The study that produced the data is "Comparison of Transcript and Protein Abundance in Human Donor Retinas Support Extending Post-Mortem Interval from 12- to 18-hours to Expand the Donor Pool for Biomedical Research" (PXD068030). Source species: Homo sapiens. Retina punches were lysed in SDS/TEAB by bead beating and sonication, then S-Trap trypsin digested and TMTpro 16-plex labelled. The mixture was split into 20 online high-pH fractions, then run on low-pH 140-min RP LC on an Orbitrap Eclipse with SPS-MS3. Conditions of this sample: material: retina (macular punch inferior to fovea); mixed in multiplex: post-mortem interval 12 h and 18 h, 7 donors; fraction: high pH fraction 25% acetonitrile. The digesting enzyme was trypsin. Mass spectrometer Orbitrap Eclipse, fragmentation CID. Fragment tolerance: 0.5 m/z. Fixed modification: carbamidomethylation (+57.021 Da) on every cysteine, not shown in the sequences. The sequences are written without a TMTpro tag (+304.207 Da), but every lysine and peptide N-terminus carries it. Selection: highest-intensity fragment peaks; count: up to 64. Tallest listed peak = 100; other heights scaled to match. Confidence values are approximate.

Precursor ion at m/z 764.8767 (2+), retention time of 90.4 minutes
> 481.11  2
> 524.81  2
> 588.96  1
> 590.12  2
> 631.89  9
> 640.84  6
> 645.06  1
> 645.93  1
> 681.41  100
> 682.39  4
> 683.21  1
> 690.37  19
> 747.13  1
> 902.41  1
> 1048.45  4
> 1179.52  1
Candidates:
* DSWNAGIMTVM	low
What each peak is: 481.11 is y4 | 1048.45 is b7 | 1179.52 is b8